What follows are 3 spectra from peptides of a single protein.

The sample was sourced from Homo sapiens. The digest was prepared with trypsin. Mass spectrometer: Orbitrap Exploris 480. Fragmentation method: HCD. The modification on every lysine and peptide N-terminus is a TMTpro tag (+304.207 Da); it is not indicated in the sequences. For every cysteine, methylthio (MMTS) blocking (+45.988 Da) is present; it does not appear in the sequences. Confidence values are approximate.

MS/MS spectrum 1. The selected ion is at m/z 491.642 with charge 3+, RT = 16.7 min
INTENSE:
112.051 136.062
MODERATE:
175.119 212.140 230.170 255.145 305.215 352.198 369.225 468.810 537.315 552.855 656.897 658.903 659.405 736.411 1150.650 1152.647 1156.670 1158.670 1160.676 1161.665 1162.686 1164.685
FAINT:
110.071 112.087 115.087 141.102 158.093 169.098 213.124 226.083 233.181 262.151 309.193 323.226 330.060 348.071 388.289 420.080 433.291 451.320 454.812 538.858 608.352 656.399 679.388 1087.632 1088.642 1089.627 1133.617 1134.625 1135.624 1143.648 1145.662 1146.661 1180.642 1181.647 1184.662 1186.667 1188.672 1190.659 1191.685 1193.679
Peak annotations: immonium R-NH3 (112.087); y(1)-NH3 (158.093); y(1) (175.119); y(2)-NH3 (255.145); whole tag (305.215); y(3)-NH3 (352.198); y(3) (369.225); b(3)++ (433.291); b(4)++ (468.810); y(5) (537.315); b(6)++ (552.855); y(6) (608.352); y(7) (679.388); y(8) (736.411)
Ranking:
#1 KGAAPAPPR (99%)

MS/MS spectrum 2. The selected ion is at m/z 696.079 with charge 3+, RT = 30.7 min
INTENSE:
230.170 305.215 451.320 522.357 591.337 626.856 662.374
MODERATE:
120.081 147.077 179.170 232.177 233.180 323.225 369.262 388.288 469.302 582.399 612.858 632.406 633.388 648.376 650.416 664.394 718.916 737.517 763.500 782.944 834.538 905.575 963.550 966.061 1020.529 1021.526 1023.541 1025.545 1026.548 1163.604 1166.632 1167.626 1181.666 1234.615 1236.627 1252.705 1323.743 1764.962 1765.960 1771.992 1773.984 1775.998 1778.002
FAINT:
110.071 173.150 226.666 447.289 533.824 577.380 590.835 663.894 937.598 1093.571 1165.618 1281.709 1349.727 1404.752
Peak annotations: whole tag (305.215); b(1)++ (369.262); y(1) (451.320); b(3)++ (469.302); y(2) (522.357); b(4)++ (533.824); b(5)++ (591.337); b(6)++ (626.856); y(3)-H2O (632.406); y(3)-NH3 (633.388); y(3) (650.416); b(7)++ (662.374); b(8)++ (718.916); b(1) (737.517); y(4) (763.500); b(9)++ (782.944); y(5) (834.538); y(6) (905.575); b(3) (937.598); b(5) (1181.666); b(6) (1252.705); b(7) (1323.743); y(10) (1349.727)
Ranking:
#1 KAEEDAALQAK (99%)

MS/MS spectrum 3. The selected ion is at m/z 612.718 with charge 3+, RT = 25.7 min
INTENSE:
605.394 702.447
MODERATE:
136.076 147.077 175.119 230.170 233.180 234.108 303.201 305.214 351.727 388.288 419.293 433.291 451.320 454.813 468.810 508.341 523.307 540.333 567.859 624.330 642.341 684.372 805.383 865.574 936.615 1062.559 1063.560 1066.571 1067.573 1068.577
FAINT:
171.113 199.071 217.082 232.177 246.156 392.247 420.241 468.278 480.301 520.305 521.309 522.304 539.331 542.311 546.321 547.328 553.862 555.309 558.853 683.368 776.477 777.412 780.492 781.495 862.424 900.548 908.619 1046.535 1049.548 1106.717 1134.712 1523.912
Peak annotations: y(3)++ (303.201); whole tag (305.214); y(4)++ (351.727); b(3)++ (433.291); y(1) (451.320); b(4)++ (468.810); y(2) (508.341); b(6)-H2O++ (558.853); b(6)++ (567.859); y(3) (605.394); y(4) (702.447); b(3) (865.574); y(6) (900.548); a(4) (908.619); b(4) (936.615); a(6) (1106.717); b(6) (1134.712)
Ranking:
#1 KGAAPTPPGK (99%)

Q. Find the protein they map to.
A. Treacle protein (TCOF1, Q13428).

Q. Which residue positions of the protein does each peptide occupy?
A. KAEEDAALQAK (64-74), KGAAPAPPR (449-457), KGAAPTPPGK (909-918).

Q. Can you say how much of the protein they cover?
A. 30 of 1488 amino acid residues (2%).